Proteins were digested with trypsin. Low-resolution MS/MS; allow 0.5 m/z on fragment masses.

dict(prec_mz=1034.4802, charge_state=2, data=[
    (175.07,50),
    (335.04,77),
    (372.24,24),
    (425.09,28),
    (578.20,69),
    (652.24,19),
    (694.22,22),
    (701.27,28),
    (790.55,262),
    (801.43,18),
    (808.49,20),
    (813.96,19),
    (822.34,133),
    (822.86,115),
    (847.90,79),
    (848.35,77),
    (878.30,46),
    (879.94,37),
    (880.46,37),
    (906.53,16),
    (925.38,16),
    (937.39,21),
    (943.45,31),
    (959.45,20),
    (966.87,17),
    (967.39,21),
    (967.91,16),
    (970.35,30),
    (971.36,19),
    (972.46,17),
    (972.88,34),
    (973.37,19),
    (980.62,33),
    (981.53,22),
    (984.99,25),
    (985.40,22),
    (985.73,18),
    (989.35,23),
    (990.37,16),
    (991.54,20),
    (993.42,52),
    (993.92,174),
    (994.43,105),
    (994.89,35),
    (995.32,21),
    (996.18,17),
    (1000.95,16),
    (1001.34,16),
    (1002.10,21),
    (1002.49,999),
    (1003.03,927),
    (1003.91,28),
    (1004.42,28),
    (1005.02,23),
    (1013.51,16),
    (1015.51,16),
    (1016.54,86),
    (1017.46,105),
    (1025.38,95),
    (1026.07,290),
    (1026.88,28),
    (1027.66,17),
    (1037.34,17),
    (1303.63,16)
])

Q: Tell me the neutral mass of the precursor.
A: 2066.946 Da; that is (m/z − 1.00728) times 2.

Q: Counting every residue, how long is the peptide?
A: Length: 17 residues.

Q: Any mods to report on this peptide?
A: Yes. Present: oxidation on M15.

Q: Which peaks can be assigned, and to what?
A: 175.07 y1 | 652.24 y5 | 822.34 y13 2+ | 879.94 y14 2+ | 937.39 y15 2+ | 425.09 b4 | 694.22 b6 | 1303.63 b11 | 790.55 b7-H2O | 1025.38 prec-H2O 2+

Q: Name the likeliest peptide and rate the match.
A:
1. HGDDLRNTKHEISEM(+15.99)NR [99%]

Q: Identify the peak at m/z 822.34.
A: Peak at m/z 822.34, assigned y13 2+: the last 13 residues (LRNTKHEISEMNR), charge 2+.

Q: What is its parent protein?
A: Keratin, type II cytoskeletal 5 (KRT5, P13647), residues 375 to 391.

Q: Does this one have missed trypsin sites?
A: 2 missed, following R6 and K9.

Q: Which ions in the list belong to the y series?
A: y1, y5, y13, y14 and y15.